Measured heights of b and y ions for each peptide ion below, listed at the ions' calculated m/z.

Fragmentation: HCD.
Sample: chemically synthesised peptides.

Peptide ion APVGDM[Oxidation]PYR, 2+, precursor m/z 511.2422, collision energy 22
475.724, 100 (y8^2+);
754.319, 41 (y6);
853.387, 31 (y7);
169.097, 22 (b2);
427.197, 17 (y7^2+);
268.166, 13 (b3);
582.270, 8 (y4);
435.235, 6 (y3);
440.214, 5 (b5);
697.297, 5 (y5);
325.187, 3 (b4);
587.249, 3 (b6);
175.119, 3 (y1);
950.440, 3 (y8);
847.365, 2 (b8)

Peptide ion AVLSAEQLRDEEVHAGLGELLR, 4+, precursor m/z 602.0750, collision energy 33
745.729, 100 (y20^3+);
828.494, 79 (y8);
708.034, 73 (y19^3+);
757.457, 72 (y7);
171.113, 45 (b2);
483.280, 40 (y9^2+);
679.024, 25 (y18^3+);
587.351, 20 (y5);
532.814, 16 (y10^2+);
965.553, 15 (y9);
1061.548, 13 (y19^2+);
917.992, 12 (y16^2+);
175.119, 12 (y1);
1018.032, 9 (y18^2+);
288.203, 9 (y2);
655.345, 9 (y17^3+);
700.435, 8 (y6);
401.287, 7 (y3);
612.331, 6 (y16^3+);
982.513, 6 (y17^2+);
661.857, 5 (y12^2+);
853.963, 3 (y15^2+);
284.197, 3 (b3);
530.330, 2 (y4)

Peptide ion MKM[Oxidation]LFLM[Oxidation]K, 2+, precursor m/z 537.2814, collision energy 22
814.420, 100 (y6);
260.143, 76 (b2);
471.761, 51 (y7^2+);
667.385, 32 (y5);
554.301, 32 (y4);
520.262, 26 (b4);
147.113, 25 (y1);
407.232, 20 (y3);
407.178, 20 (b3);
294.148, 19 (y2);
927.450, 15 (b7);
780.415, 10 (b6);
942.515, 9 (y7);
464.229, 7 (b7^2+);
407.714, 2 (y6^2+)

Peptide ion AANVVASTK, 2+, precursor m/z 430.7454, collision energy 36
406.230, 100 (y4);
505.298, 95 (y5);
147.113, 83 (y1);
335.193, 71 (y3);
143.081, 62 (b2);
248.160, 45 (y2);
257.124, 34 (b3);
356.193, 31 (b4);
604.366, 27 (y6);
718.409, 27 (y7)

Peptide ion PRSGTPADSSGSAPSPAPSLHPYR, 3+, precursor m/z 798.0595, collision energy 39
435.235, 100 (y3);
869.463, 75 (y7);
782.379, 61 (b8);
1221.637, 54 (y11);
1037.553, 49 (y9);
499.262, 30 (b5);
572.294, 23 (y4);
1124.585, 19 (y10);
667.352, 18 (b7);
940.500, 17 (y8);
391.693, 17 (b8^2+);
1171.534, 15 (b13);
175.119, 15 (y1);
772.410, 13 (y6);
685.378, 12 (y5);
1100.497, 11 (b12);
254.161, 9 (b2);
298.661, 8 (b6^2+);
1013.465, 7 (b11);
519.280, 5 (y9^2+);
338.182, 5 (y2);
1292.675, 5 (y12);
470.754, 5 (y8^2+);
286.651, 5 (y4^2+);
334.180, 4 (b7^2+);
386.709, 3 (y6^2+);
507.236, 3 (b11^2+);
562.796, 3 (y10^2+);
341.193, 2 (b3);
854.400, 2 (b19^2+);
611.322, 2 (y11^2+);
690.357, 2 (y13^2+);
956.443, 2 (b10)

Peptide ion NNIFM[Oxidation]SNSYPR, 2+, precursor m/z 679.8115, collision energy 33
229.093, 100 (b2);
1017.446, 45 (y8);
723.342, 32 (y6);
342.177, 32 (b3);
272.172, 25 (y2);
870.377, 24 (y7);
636.310, 10 (y5);
1130.530, 8 (y9);
522.267, 8 (y4);
435.235, 7 (y3);
175.119, 6 (y1);
509.227, 3 (y8^2+);
489.246, 2 (b4);
435.692, 1 (y7^2+);
924.388, 1 (b8);
565.769, 1 (y9^2+)

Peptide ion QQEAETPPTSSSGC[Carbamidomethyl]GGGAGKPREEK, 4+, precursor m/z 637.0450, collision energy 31
620.295, 100 (y19^3+);
881.400, 54 (b8);
881.413, 54 (y18^2+);
782.363, 27 (y16^2+);
687.294, 25 (b6);
832.886, 23 (y17^2+);
695.331, 21 (y14^2+);
738.847, 21 (y15^2+);
651.815, 16 (y13^2+);
658.352, 8 (y5);
586.247, 8 (b5);
929.939, 8 (y19^2+);
587.944, 8 (y18^3+);
257.124, 7 (b2);
543.289, 5 (y11^2+);
623.304, 5 (y12^2+);
457.204, 3 (b4);
386.167, 3 (b3);
276.155, 3 (y2);
843.468, 2 (y7);
653.978, 2 (y20^3+);
422.238, 2 (y7^2+);
1085.570, 2 (y11);
463.889, 1 (y14^3+);
521.911, 1 (y16^3+);
147.113, 1 (y1);
492.900, 1 (y15^3+);
415.872, 1 (y12^3+)

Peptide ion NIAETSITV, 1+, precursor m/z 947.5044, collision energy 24
830.425, 100 (b8);
729.378, 90 (b7);
616.294, 90 (b6);
529.262, 85 (b5);
428.214, 56 (b4);
228.134, 27 (b2);
299.171, 26 (b3);
520.298, 21 (y5);
649.340, 18 (y6);
720.377, 18 (y7);
219.134, 6 (y2);
419.250, 3 (y4)

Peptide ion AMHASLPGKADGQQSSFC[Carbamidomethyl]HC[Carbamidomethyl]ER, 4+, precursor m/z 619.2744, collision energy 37
340.144, 100 (b3);
601.251, 100 (y4);
761.282, 96 (y5);
464.192, 72 (y3);
1082.414, 70 (y8);
995.382, 60 (y7);
908.350, 58 (y6);
932.397, 49 (y16^2+);
498.213, 48 (b5);
611.297, 47 (b6);
411.181, 34 (b4);
698.280, 32 (y11^2+);
175.119, 32 (y1);
791.312, 30 (y13^2+);
1210.473, 29 (y9);
621.934, 25 (y16^3+);
301.129, 25 (y4^2+);
883.870, 22 (y15^2+);
304.162, 21 (y2);
755.794, 21 (y12^2+);
381.145, 17 (y5^2+);
454.679, 14 (y6^2+);
541.711, 14 (y8^2+);
540.269, 13 (b11^2+);
765.371, 13 (b8);
1395.553, 13 (y11);
855.360, 12 (y14^2+);
383.189, 10 (b8^2+);
605.740, 9 (y9^2+);
570.576, 5 (y14^3+);
1510.580, 5 (y12);
203.085, 3 (b2)

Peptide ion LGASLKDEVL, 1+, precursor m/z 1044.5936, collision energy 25
913.499, 100 (b9);
814.430, 35 (b8);
685.388, 14 (b7);
570.361, 14 (b6);
603.335, 14 (y5);
442.266, 8 (b5);
716.419, 4 (y6);
803.451, 4 (y7);
329.182, 3 (b4);
874.488, 3 (y8);
931.509, 2 (y9)

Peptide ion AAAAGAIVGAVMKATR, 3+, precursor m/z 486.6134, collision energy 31
143.081, 100 (b2);
587.342, 70 (y12^2+);
833.466, 69 (y8);
214.119, 69 (b3);
466.771, 64 (y9^2+);
932.535, 38 (y9);
622.861, 37 (y13^2+);
523.313, 33 (y10^2+);
417.237, 32 (y8^2+);
658.379, 29 (y14^2+);
606.339, 19 (y5);
558.832, 17 (y11^2+);
705.408, 13 (y6);
285.156, 11 (b4);
776.445, 11 (y7);
475.299, 11 (y4);
347.204, 10 (y3);
175.119, 10 (y1);
342.177, 8 (b5);
1045.619, 6 (y10);
388.726, 6 (y7^2+);
353.207, 4 (y6^2+);
276.167, 4 (y2);
693.898, 3 (y15^2+);
413.214, 3 (b6);
303.673, 2 (y5^2+);
526.298, 1 (b7);
1173.677, 1 (y12);
238.153, 1 (y4^2+);
1116.656, 1 (y11)

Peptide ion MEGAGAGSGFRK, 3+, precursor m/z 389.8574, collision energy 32
651.357, 100 (y6);
390.212, 40 (y8^2+);
779.416, 40 (y8);
507.304, 37 (y4);
594.336, 30 (y5);
326.182, 26 (y6^2+);
722.394, 20 (y7);
361.701, 19 (y7^2+);
297.672, 15 (y5^2+);
454.241, 15 (y10^2+);
261.090, 15 (b2);
425.730, 12 (y9^2+);
450.282, 7 (y3);
147.113, 6 (y1);
254.156, 6 (y4^2+);
303.214, 5 (y2);
318.112, 5 (b3);
850.453, 4 (y9);
518.762, 3 (y11^2+);
907.474, 3 (y10);
446.170, 2 (b5);
225.645, 1 (y3^2+);
389.149, 1 (b4);
517.208, 1 (b6)